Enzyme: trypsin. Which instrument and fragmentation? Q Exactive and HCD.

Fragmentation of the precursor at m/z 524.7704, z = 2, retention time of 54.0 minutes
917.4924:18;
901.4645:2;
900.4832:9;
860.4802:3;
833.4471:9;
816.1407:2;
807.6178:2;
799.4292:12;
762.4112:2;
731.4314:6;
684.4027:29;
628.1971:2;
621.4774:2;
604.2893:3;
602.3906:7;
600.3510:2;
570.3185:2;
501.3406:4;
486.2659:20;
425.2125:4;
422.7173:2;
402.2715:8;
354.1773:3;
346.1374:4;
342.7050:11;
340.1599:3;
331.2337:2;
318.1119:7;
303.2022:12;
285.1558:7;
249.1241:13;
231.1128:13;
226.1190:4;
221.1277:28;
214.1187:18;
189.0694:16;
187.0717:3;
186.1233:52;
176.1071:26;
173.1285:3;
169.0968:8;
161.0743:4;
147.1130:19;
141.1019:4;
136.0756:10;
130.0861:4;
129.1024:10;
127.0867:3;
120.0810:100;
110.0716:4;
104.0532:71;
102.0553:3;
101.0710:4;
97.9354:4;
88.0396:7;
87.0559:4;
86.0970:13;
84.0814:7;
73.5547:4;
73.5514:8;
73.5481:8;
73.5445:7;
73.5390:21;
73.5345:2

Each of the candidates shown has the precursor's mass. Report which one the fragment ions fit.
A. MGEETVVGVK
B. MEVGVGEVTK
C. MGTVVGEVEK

Answer: A

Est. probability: 0.99
Fragment assignments: 84.08 -> immonium K-NH3, 102.06 -> immonium E, 104.05 -> immonium M, 129.10 -> y1-H2O, 130.09 -> y1-NH3, 147.11 -> y1, 161.07 -> a2, 189.07 -> b2, 303.20 -> y3, 318.11 -> b3, 402.27 -> y4, 501.34 -> y5, 602.39 -> y6, 731.43 -> y7, 860.48 -> y8, 917.49 -> y9